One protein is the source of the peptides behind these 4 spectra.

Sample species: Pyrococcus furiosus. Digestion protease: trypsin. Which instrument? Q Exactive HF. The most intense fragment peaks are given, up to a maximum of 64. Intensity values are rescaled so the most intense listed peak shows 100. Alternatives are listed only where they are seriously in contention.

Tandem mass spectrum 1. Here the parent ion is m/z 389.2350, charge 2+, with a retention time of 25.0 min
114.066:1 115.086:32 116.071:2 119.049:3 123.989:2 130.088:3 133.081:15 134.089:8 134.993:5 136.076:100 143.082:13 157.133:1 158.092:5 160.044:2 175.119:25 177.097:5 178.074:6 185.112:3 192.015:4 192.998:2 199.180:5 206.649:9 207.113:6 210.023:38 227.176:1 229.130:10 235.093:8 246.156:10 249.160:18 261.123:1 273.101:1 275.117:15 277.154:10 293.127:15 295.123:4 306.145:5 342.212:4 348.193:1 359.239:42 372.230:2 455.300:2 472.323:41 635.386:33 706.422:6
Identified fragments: 175.119 -> y1 +R, 246.156 -> y2 +A, 359.239 -> y3 +I, 472.323 -> y4 +L, 635.386 -> y5 +Y, 706.422 -> y6 +A, 143.082 -> b2 +AA, 306.145 -> b3 +Y, 158.092 -> y1-NH3, 229.130 -> y2-NH3, 342.212 -> y3-NH3, 455.300 -> y4-NH3, 115.086 -> a2, 199.180 -> internal-LI-CO, 227.176 -> internal-LI, 249.160 -> internal-YL-CO, 277.154 -> internal-YL, 348.193 -> internal-AYL, 136.076 -> Y immonium
Peptide call: AAYLIAR (prob. 99%)

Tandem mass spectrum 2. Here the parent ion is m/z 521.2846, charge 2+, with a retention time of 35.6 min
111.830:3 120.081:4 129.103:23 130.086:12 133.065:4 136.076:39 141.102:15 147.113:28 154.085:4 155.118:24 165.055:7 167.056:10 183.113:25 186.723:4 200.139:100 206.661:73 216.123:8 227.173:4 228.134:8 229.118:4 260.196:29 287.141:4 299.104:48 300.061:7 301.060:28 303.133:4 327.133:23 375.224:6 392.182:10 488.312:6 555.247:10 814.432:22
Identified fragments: 147.113 -> y1 +K, 260.196 -> y2 +I, 375.224 -> y3 +D, 488.312 -> y4 +I, 814.432 -> y6 +YY, 228.134 -> b2 +NI, 129.103 -> y1-H2O, 130.086 -> y1-NH3, 200.139 -> a2, 229.118 -> internal-ID, 327.133 -> internal-YY, 392.182 -> internal-YID, 555.247 -> internal-YYID, 136.076 -> Y immonium
Peptide call: NIYYIDIK (prob. 99%)

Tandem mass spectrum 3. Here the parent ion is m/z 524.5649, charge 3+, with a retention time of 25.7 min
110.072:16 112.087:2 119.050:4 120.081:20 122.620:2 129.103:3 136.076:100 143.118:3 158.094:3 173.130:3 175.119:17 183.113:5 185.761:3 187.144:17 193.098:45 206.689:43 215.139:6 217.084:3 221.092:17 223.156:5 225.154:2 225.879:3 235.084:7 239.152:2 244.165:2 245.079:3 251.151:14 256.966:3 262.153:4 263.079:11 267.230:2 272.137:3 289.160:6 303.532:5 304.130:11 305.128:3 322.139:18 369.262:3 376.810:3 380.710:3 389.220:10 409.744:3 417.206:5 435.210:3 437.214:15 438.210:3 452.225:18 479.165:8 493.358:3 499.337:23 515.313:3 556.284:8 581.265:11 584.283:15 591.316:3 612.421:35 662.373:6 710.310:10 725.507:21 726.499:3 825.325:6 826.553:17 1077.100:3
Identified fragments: 175.119 -> y1 +R, 289.160 -> y2 +N, 452.225 -> y3 +Y, 581.265 -> y4 +E, 710.310 -> y5 +E, 825.325 -> y6 +D, 251.151 -> b2 +HL, 437.214 -> b4 +GE, 584.283 -> b5 +F, 158.094 -> y1-NH3, 272.137 -> y2-NH3, 223.156 -> a2, 556.284 -> a5, 110.072 -> H immonium, 112.087 -> R-NH3 immonium, 120.081 -> F immonium, 136.076 -> Y immonium
Peptide call: HLGEFYDEEYNR (prob. 99%)

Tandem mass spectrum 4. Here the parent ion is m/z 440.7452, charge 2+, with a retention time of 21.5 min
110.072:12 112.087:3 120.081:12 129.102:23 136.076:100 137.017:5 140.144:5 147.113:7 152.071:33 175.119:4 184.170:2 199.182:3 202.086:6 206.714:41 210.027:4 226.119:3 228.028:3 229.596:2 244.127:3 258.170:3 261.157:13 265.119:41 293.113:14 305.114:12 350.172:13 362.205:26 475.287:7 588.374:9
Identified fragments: 147.113 -> y1 +K, 261.157 -> y2 +N, 362.205 -> y3 +T, 475.287 -> y4 +I, 588.374 -> y5 +I, 293.113 -> b2 +YE, 129.102 -> y1-H2O, 244.127 -> y2-NH3, 265.119 -> a2, 136.076 -> Y immonium
Peptide call: YEIITNK (prob. 99%)

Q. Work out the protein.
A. Vitamin B12-dependent ribonucleoside-diphosphate reductase (rnr, E7FHX6).